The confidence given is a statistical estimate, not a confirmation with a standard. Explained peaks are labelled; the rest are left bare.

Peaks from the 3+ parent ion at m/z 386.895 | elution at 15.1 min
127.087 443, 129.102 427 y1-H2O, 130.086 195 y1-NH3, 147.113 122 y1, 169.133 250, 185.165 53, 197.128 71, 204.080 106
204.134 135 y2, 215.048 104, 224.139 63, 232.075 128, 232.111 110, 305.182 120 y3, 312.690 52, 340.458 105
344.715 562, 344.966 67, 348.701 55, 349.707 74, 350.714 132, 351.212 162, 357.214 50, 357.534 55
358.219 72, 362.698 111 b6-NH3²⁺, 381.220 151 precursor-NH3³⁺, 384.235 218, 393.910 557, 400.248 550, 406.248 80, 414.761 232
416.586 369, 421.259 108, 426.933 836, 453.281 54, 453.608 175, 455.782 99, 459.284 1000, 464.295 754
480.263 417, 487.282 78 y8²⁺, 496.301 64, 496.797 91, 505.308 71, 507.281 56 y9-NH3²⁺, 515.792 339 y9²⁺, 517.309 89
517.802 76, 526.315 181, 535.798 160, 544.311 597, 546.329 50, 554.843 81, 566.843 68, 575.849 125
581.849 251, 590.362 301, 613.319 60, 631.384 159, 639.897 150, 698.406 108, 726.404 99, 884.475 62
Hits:
- KGHRVYITGK (90%)
Mods: none
Matched intensity: 14%
Bonds covered: 5 of 9
Taxon: Trichoplusia ni
Order not fixed by the main ion series: H3-I7

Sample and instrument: The sample derives from Trichoplusia ni. Sample conditions: strain: High Five cells; material: purified recombinant human UBR4/KCMF1/CALM1 complex with copurified insect proteins; extract: HisTrap affinity and size-exclusion purification. Digestion: trypsin. The measurements used Orbitrap Exploris 480 as the mass spectrometer and HCD for fragmentation.